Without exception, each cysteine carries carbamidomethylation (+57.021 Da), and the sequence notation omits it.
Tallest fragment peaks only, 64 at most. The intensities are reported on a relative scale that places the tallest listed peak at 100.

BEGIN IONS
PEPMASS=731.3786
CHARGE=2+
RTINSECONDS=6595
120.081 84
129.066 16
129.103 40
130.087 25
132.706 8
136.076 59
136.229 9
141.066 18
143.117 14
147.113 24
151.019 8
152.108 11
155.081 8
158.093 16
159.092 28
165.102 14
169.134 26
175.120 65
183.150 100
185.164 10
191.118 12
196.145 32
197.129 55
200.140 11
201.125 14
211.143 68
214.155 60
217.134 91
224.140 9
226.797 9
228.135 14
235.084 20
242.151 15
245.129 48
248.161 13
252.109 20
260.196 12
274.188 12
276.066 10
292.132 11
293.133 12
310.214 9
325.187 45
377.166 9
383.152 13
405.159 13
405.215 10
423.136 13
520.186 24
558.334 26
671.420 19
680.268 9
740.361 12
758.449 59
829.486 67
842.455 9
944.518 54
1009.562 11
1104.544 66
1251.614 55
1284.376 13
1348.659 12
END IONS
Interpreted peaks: 175.120 -> y1, 274.188 -> y2, 558.334 -> y5, 671.420 -> y6, 758.449 -> y7, 829.486 -> y8, 944.518 -> y9, 1104.544 -> y10, 1251.614 -> y11, 1348.659 -> y12, 211.143 -> b2, 158.093 -> y1-NH3, 183.150 -> a2, 200.140 -> internal LN-CO, 201.125 -> internal SL, 217.134 -> internal PF-CO, 228.135 -> internal LN, 245.129 -> internal PF, 276.066 -> internal CD, 405.159 -> internal PFC, 423.136 -> internal FCD, 520.186 -> internal PFCD, 120.081 -> immonium F
Assignment: LPFCDASLNAVVR
Chance of being right: 0.99
Runners-up: none close
Formula: C64H104N18O19S
Calculated monoisotopic mass: 1460.7446 Da
Precursor error: -1.3 ppm
Matched intensity: 56%
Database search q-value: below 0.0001
Protein's organism: Proteus mirabilis
Measured neutral mass: 1460.743 Da
Order taken from the database: N9-V11

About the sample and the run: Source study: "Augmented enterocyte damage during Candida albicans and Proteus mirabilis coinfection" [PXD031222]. Species listed for the study: Candida albicans and Proteus mirabilis HI4320. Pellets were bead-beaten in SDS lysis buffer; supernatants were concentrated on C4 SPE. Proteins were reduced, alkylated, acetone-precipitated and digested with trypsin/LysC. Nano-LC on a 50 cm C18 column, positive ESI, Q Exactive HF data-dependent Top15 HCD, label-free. Experimental condition: strain: HI4320; medium: KBM cell culture medium; treatment: none (unconditioned medium); time: 5 h. Proteolysis: trypsin. Data acquired on Q Exactive HF.